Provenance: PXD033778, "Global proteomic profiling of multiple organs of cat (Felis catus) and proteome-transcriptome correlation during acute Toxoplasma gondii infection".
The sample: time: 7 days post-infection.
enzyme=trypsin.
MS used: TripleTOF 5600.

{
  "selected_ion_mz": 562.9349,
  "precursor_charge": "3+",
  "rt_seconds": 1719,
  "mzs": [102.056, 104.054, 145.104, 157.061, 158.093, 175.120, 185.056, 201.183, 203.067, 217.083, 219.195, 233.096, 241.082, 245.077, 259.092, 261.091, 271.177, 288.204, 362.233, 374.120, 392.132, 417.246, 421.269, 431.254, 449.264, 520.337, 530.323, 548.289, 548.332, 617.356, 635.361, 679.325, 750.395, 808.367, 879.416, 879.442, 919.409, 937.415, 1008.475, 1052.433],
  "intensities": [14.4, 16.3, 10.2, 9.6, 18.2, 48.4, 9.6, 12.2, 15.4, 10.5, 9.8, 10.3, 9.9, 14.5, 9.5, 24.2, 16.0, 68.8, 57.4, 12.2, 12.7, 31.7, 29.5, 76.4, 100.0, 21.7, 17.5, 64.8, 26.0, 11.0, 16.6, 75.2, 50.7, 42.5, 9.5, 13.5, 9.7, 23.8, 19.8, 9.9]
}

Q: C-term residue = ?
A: R (arginine).

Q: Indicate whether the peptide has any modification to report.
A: Yes (an iTRAQ 8-plex tag on the N-terminus).

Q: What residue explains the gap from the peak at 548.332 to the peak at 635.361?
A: The residue mass of serine (S) is 87.032, which matches the gap of 87.029.

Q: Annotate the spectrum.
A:
mz,ion
175.120,y1 +R
288.204,y2 +L
417.246,y3 +E
548.289,y4 +M
679.325,y5 +M
808.367,y6 +E
937.415,y7 +E
1052.433,y8 +D
362.233,b1 +[+304.2054]-G
449.264,b2 +S
548.332,b3 +V
635.361,b4 +S
750.395,b5 +D
879.442,b6 +E
1008.475,b7 +E
158.093,y1-NH3
271.177,y2-NH3
919.409,y7-H2O
431.254,b2-H2O
530.323,b3-H2O
617.356,b4-H2O
421.269,a2
520.337,a3
185.056,internal SD-H2O
203.067,internal SD
217.083,internal DE-CO
233.096,internal EM-CO
241.082,internal EE-H2O
245.077,internal DE
259.092,internal EE
261.091,internal EM
374.120,internal DEE
392.132,internal EMM
102.056,imm E
104.054,imm M

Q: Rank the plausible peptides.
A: [+304.2054]-GSVSDEEMMELR
Reliability: 99%

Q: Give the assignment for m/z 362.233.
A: At m/z 362.233 the ion is b1, which denotes the first residue (G), charge 1+.

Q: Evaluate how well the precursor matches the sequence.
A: m/z (calc) = 562.9375; error = -4.7 ppm.

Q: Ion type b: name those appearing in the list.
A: b1, b2, b3, b4, b5, b6 and b7.

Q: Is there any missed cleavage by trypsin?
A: No missed sites.